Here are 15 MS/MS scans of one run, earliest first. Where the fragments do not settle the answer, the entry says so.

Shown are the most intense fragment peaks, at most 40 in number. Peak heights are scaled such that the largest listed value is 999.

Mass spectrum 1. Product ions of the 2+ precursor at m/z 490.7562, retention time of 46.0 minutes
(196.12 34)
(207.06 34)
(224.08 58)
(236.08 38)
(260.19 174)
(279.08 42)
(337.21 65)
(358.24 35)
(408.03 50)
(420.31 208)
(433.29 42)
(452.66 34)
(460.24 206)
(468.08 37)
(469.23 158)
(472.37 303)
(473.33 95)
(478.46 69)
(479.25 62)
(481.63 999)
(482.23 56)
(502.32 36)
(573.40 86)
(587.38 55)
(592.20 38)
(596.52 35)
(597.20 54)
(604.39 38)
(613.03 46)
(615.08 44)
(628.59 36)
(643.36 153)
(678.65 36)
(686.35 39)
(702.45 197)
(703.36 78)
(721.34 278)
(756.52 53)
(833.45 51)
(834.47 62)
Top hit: (+26.02)-DHEALEIK
Est. probability: 85%
Modified residues: an acetaldehyde adduct on the N-terminus
Theoretical neutral mass: 979.4975 Da
Explained intensity: 52%
Bond coverage: 7 of 7
From protein: Large ribosomal subunit protein uL10 (rplJ, A6QEJ1)
Location: 102-109
Measured neutral mass: 979.498 Da
Matched peaks: y2 = 260.19, b2 = 279.08, y7^2+ = 420.31, b4 = 479.25, prec-H2O^2+ = 481.63, y4 = 502.32, y5 = 573.40, b5 = 592.20, y6 = 702.45, b6 = 721.34, b7 = 834.47

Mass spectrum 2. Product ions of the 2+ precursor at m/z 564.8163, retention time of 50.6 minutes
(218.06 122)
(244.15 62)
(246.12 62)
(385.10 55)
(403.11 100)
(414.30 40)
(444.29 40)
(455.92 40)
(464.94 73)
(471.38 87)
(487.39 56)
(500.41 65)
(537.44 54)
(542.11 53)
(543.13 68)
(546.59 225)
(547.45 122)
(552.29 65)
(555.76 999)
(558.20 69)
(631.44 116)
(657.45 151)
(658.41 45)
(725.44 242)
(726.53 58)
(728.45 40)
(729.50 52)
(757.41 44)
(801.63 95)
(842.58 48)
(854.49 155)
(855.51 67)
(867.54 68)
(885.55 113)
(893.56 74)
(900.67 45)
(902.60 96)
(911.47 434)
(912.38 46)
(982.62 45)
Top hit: (+26.02)-EATGLGLKDAK
Est. probability: 80%
Measured neutral mass: 1127.618 Da
Matched peaks: y2 = 218.06, b4 = 385.10, y4-NH3 = 444.29, y10^2+ = 487.39, b6-H2O = 537.44, prec-H2O^2+ = 555.76, y6 = 631.44, y8 = 801.63, y9-NH3 = 885.55, b9-H2O = 893.56, y9 = 902.60, b9 = 911.47, b9 13C = 912.38, b10 = 982.62

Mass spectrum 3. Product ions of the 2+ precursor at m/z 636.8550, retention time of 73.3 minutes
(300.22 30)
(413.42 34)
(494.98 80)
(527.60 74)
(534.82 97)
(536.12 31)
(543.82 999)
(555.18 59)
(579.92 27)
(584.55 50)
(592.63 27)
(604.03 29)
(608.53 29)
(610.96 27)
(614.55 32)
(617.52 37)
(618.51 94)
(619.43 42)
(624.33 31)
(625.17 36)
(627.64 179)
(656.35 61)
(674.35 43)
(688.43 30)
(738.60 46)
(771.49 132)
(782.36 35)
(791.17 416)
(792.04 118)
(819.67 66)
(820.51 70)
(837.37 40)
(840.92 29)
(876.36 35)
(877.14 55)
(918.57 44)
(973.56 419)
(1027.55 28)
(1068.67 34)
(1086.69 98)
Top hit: SVIN(+0.98)SDTPVIVK
Est. probability: 98%
Modified residues: deamidation on N4
Theoretical neutral mass: 1271.6973 Da
Explained intensity: 54%
Bond coverage: 5 of 11
From protein: Uncharacterized protein (NWMN_0774, A0A0H3K7P7)
Location: 12-23
Measured neutral mass: 1271.695 Da
Matched peaks: b3 = 300.22, y10-H2O^2+ = 534.82, y10^2+ = 543.82, prec-H2O^2+ = 627.64, y6 = 656.35, y7 = 771.49, y9 = 973.56, b10 = 1027.55, y10-H2O = 1068.67, y10 = 1086.69

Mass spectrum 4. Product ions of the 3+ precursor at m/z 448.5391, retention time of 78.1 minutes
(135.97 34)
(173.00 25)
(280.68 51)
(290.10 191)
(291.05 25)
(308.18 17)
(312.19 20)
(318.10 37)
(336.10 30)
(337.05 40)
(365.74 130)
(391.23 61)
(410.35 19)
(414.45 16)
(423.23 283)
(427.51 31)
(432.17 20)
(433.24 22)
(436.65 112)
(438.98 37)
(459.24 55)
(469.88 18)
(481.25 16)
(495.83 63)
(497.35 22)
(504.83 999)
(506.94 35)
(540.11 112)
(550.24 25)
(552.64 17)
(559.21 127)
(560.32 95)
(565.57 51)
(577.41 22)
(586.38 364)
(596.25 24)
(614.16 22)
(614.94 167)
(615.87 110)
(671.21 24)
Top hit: N(+0.98)GYYDGITFHR
Est. probability: 99%
Modified residues: deamidation on N1
Theoretical neutral mass: 1342.5942 Da
Explained intensity: 63%
Bond coverage: 9 of 10
From protein: Putative peptidyl-prolyl cis-trans isomerase (SAV0954, Q99VD4)
Location: 49-59
Measured neutral mass: 1342.595 Da
Matched peaks: imm(Y) = 135.97, b2 = 173.00, y4^2+ = 280.68, y2 = 312.19, b3-H2O = 318.10, y6^2+ = 365.74, y7^2+ = 423.23, y3 = 459.24, y8^2+ = 504.83, y9^2+ = 586.38, b5-H2O = 596.25, b5 = 614.16, y10^2+ = 614.94, b6 = 671.21

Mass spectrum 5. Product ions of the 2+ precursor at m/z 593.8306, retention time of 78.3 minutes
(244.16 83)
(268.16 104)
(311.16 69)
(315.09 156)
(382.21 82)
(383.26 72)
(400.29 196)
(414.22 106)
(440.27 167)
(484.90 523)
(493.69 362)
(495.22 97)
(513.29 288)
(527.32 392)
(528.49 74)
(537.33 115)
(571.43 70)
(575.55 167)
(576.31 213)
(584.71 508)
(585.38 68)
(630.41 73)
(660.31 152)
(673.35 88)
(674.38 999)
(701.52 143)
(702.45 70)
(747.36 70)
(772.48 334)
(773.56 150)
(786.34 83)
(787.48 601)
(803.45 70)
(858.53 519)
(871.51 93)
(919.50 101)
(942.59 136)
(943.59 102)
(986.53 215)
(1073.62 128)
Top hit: ISQALFSGDLK(+8.01)
Est. probability: 99%
Modified residues: a heavy SILAC label on K11
Theoretical neutral mass: 1185.6485 Da
Explained intensity: 72%
Bond coverage: 8 of 10
From protein: Tyrosine--tRNA ligase (tyrS, A6QHR2)
Location: 319-329
Measured neutral mass: 1185.647 Da
Matched peaks: y2 = 268.16, b3-H2O = 311.16, b4-H2O = 382.21, b4 = 400.29, y4 = 440.27, y9-H2O^2+ = 484.90, y9^2+ = 493.69, b5-H2O = 495.22, b5 = 513.29, y5 = 527.32, y5 13C = 528.49, y10^2+ = 537.33, prec-H2O^2+ = 584.71, b6 = 660.31, y6 = 674.38, b7 = 747.36, y7 = 787.48, y8 = 858.53, b9 = 919.50, y9 = 986.53, y10 = 1073.62

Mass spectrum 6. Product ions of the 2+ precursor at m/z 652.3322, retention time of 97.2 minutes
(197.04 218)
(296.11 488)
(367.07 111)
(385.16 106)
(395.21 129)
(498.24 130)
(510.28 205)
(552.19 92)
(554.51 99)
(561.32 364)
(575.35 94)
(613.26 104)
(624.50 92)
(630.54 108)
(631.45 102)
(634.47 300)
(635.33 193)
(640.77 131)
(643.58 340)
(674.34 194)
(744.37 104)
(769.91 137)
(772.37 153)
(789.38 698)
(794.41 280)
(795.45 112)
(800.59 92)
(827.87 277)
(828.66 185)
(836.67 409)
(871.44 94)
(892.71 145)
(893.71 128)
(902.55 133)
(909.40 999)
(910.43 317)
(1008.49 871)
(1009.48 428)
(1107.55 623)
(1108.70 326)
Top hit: (+26.02)-VAVVDFNEEGAK
Est. probability: 35%
Measured neutral mass: 1302.650 Da
Matched peaks: b2 = 197.04, b3 = 296.11, b4 = 395.21, b5 = 510.28, y10^2+ = 554.51, prec-H2O^2+ = 643.58, y7 = 794.41, y7 13C = 795.45, y8 = 909.40, y8 13C = 910.43, y9 = 1008.49, y9 13C = 1009.48, y10 = 1107.55, y10 13C = 1108.70

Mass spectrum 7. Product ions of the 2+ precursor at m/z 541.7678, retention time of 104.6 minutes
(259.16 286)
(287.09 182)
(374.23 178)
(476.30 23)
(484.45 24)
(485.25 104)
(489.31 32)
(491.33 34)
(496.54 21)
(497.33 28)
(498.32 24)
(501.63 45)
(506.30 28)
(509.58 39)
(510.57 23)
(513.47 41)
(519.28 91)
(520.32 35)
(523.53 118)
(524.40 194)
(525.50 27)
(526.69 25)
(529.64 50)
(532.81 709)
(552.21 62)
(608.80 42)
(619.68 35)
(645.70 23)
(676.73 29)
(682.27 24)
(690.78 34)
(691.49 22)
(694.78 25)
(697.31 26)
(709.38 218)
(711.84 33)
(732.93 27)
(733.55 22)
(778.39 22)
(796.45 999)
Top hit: (+26.02)-LFSYGDAQR
Est. probability: 50%
Measured neutral mass: 1081.521 Da
Matched peaks: a2 = 259.16, b2 = 287.09, y3 or b3 = 374.23, y4 = 489.31, b4-H2O = 519.28, b4-H2O 13C = 520.32, prec-H2O^2+ = 532.81, y6 or b6 = 709.38, y7-H2O = 778.39, y7 = 796.45

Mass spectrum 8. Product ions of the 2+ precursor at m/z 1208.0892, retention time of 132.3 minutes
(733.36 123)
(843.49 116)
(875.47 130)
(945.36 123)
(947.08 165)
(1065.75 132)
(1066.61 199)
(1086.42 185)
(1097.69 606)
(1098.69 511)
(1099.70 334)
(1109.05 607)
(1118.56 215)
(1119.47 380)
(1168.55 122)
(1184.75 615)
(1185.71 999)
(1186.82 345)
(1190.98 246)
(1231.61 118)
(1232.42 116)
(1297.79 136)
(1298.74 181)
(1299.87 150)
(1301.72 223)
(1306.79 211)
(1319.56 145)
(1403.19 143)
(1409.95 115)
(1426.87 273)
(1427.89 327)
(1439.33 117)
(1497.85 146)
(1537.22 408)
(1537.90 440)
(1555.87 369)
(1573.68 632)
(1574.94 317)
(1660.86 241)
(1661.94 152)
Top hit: (+57.02)-LDAGDGFQGAEISPYYDSLLVK
Est. probability: 35%
Measured neutral mass: 2414.164 Da
Matched peaks: b7 = 733.36, b8-H2O = 843.49, y20^2+ = 1065.75, y9 = 1097.69, y9 13C = 1098.69, b11 = 1118.56, y10 = 1184.75, b12 = 1231.61, y11 = 1297.79, b13-NH3 = 1301.72, y12 = 1426.87, y13 = 1497.85

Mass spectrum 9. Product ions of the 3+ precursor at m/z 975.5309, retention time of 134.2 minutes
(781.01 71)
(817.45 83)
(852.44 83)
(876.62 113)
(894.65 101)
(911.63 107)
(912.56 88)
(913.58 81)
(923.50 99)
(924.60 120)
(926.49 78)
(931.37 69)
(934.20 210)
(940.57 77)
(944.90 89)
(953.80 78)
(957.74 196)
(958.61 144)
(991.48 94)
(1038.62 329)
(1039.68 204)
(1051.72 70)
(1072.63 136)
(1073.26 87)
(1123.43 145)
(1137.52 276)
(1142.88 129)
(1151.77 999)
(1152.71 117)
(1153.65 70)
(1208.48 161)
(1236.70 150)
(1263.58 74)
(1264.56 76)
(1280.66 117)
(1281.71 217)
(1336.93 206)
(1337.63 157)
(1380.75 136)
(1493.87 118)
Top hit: (+26.02)-IIEQIGTYNPTSANAPEIKVDEALALK
Est. probability: 35%
Measured neutral mass: 2923.571 Da
Matched peaks: y17-H2O^2+ = 876.62, b8-H2O = 926.49, y18^2+ = 934.20, y19^2+ = 991.48, y20^2+ = 1072.63, y21^2+ = 1123.43, b10-H2O = 1137.52, y22^2+ = 1151.77, y23^2+ = 1208.48, y25^2+ = 1336.93, b26-H2O^2+ = 1380.75

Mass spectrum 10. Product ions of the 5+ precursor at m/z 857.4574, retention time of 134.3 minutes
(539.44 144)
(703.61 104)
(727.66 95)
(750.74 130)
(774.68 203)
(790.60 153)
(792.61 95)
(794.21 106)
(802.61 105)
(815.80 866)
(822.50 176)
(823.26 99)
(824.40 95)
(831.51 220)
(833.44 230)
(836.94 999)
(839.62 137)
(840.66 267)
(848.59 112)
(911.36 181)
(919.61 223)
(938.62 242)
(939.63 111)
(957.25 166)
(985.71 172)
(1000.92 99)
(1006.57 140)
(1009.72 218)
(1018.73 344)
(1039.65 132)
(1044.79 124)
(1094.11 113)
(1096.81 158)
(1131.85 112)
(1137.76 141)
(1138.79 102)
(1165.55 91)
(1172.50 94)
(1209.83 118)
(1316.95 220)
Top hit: TVQEAKDFVNALPTLPDSKEVESVIC(+57.02)APAIQLDALTTAVK via the M+1 peak
Est. probability: 60%
Measured neutral mass: 4282.251 Da (M+1 peak)
Matched peaks: y7 = 703.61, b8 = 919.61, b9 = 1018.73, b12 = 1316.95

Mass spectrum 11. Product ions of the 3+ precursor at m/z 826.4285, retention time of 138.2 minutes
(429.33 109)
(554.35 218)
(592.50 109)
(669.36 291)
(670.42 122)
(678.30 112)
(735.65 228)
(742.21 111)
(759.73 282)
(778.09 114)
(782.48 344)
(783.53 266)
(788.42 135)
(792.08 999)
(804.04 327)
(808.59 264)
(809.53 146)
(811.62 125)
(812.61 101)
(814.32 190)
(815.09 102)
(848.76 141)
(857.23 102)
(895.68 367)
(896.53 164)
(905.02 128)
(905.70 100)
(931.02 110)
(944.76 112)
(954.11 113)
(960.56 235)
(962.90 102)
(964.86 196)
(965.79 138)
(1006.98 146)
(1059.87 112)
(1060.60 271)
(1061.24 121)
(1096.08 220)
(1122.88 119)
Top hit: (+26.02)-IKDAYDNNPGLQNLLLDPYFK
Est. probability: 30%
Measured neutral mass: 2476.264 Da
Matched peaks: y4 = 554.35, y5 = 669.36, y5 13C = 670.42, b12^2+ = 678.30, b13^2+ = 735.65, y13^2+ = 759.73, y6 = 782.48, b14^2+ = 792.08, b15^2+ = 848.76, y7 = 895.68, y7 13C = 896.53, b16^2+ = 905.02, y16^2+ = 931.02, b8 = 960.56

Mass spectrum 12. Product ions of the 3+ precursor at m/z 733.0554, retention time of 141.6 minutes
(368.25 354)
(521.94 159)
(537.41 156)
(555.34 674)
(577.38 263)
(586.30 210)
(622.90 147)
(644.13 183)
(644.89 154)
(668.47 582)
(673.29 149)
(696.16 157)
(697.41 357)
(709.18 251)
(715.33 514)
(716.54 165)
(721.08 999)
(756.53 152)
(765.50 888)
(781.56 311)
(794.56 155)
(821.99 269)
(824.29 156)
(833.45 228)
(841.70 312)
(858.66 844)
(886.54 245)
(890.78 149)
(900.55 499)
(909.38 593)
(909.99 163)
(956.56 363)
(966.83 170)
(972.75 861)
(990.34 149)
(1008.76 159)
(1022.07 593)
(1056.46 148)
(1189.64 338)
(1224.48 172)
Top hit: QAPAFDELSTEVQILETGIK(+8.01)
Est. probability: 90%
Modified residues: a heavy SILAC label on K20
Theoretical neutral mass: 2196.1405 Da
Explained intensity: 43%
Bond coverage: 7 of 19
From protein: ATP synthase subunit beta (atpD, A6QIU7)
Location: 118-137
Measured neutral mass: 2196.144 Da
Matched peaks: b4 = 368.25, b10-H2O^2+ = 521.94, y5-H2O = 537.41, y5 = 555.34, b11-H2O^2+ = 586.30, y6 = 668.47, b13^2+ = 709.18, b14-H2O^2+ = 756.53, b14^2+ = 765.50, y7 = 781.56, b15^2+ = 821.99, b16^2+ = 886.54, b18-H2O^2+ = 956.56, y9 = 1008.76, b19^2+ = 1022.07, b11 = 1189.64

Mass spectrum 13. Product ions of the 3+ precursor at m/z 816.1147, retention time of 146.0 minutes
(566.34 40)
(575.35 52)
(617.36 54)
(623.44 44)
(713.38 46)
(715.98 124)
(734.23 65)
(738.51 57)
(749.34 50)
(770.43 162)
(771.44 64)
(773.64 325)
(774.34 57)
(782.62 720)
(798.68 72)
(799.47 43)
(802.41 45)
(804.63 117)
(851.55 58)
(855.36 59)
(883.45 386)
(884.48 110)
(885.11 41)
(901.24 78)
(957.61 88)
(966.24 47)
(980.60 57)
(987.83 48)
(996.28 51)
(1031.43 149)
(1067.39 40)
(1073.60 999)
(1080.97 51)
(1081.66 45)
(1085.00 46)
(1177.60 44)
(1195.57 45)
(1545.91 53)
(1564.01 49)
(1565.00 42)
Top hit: (+26.02)-LQGLGAGFIPGTLNTEIYDSIIK
Est. probability: 40%
Measured neutral mass: 2445.322 Da
Matched peaks: b6 = 566.34, y5 = 575.35, b13-H2O^2+ = 617.36, b7 = 623.44, y6 = 738.51, b8 = 770.43, b8 13C = 771.44, y14-H2O^2+ = 773.64, y14^2+ = 782.62, b16^2+ = 798.68, y7 = 851.55, b9 = 883.45, b9 13C = 884.48, y9 = 1081.66, y10-H2O = 1177.60, y10 = 1195.57, y14-H2O = 1545.91, y14 = 1564.01, y14 13C = 1565.00

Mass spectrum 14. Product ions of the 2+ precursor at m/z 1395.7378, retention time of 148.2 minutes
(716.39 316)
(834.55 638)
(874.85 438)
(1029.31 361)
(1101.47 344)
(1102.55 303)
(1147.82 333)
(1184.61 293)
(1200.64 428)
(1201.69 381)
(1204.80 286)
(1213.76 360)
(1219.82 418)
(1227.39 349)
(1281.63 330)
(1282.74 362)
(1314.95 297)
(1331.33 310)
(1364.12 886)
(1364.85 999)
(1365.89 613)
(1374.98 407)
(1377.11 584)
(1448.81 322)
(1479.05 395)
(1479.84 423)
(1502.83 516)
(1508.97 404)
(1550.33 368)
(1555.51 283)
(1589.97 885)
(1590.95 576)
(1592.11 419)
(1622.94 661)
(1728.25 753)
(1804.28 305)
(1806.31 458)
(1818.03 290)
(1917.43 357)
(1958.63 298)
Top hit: LPQQYNEIDVLITDAIESPGVFSIK via the M+1 peak
Est. probability: 55%
Measured neutral mass: 2789.461 Da (M+1 peak)
Matched peaks: y8 = 834.55, b9 = 1101.47, b9 13C = 1102.55, y11 = 1147.82, b10 = 1200.64, b10 13C = 1201.69, y15 = 1589.97, y15 13C = 1590.95

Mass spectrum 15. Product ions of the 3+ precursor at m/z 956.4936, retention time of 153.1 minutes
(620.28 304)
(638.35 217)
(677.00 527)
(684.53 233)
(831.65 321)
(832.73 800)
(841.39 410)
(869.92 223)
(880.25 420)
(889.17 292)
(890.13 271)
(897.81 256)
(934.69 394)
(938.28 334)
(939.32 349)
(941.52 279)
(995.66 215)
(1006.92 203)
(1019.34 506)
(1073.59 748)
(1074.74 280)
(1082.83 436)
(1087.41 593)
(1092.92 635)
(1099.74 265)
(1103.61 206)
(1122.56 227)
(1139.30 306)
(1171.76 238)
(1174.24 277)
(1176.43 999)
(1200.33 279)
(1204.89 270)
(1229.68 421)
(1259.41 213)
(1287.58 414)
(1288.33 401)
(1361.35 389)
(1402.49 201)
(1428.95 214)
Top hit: (+57.02)-AVHSSVPFIGDNAIDTLLEFYNLFK
Est. probability: 30%
Close rivals: AVH(+57.02)SSVPFIGDNAIDTLLEFYNLFK, 5%
Measured neutral mass: 2866.459 Da
Matched peaks, taking the likeliest candidate: b6 = 638.35, b13^2+ = 677.00, y5 = 684.53, y6 = 831.65, b16^2+ = 841.39, b17-H2O^2+ = 889.17, b17^2+ = 897.81, b9 = 995.66, b19^2+ = 1019.34, y8 = 1073.59, y8 13C = 1074.74, b20^2+ = 1092.92, b21^2+ = 1174.24, y10 or b23^2+ = 1287.58, b24^2+ = 1361.35

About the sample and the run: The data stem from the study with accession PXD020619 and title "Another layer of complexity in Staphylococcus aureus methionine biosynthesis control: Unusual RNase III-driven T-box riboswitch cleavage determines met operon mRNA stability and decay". Taxon: Staphylococcus aureus subsp. aureus str. Newman. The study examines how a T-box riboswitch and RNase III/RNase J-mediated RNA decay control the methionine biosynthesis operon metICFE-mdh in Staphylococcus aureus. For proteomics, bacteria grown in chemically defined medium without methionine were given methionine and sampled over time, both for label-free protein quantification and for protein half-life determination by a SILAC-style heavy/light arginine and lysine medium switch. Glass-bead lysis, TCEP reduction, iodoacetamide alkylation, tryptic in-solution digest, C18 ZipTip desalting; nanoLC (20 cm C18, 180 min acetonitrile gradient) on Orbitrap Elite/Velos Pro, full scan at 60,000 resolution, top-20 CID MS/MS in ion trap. Digest: trypsin. Fragmentation | CID. Fragment m/z values are accurate only to about 0.5.